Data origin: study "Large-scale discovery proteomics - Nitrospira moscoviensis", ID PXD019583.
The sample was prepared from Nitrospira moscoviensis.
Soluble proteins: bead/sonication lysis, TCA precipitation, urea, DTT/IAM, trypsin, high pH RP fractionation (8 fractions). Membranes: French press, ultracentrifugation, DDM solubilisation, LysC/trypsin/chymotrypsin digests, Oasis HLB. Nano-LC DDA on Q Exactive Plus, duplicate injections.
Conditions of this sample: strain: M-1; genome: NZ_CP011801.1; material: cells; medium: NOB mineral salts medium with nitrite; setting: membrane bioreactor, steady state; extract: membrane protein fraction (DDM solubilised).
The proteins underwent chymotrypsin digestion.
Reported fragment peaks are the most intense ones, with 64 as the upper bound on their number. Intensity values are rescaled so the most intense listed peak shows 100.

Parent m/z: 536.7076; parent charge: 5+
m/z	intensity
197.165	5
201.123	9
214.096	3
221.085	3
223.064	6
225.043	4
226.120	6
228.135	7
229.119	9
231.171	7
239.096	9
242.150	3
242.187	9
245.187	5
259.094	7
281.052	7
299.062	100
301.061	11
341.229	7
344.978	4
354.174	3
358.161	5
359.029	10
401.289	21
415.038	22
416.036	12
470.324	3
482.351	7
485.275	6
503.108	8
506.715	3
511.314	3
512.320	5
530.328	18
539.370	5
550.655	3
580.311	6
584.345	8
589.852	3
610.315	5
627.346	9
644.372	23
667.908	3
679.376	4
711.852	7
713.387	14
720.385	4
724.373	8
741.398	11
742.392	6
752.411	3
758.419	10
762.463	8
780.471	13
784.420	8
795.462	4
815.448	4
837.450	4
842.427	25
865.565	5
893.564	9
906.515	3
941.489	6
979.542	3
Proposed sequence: IKALRPQIDKGNIM[Oxidation]VDLNNERLL, probable
Mods: oxidation on M14
Chemical formula: C116H203N35O35S
Bond coverage: 7 of 22
Protein match: Putative Outer membrane protein, OmpA/MotB family (NITMOv2_0198, A0A0K2G6R5)
Residues: 277-299
Organism: Nitrospira moscoviensis
Neutral mass: 2678.502 Da
Stretches of unproven order: I1-K2, A3-N12, I13-L17
Peak assignments: b2+ = 242.187; y2+ = 245.187; ALR internal = 341.229; y3+ = 401.289; QIDK internal = 485.275; y4-H2O+ = 512.320; y4+ = 530.328; y5-NH3+ = 627.346; y5+ = 644.372; b12++ = 667.908; b18+++ = 679.376; y6-NH3+ = 741.398; y6+ = 758.419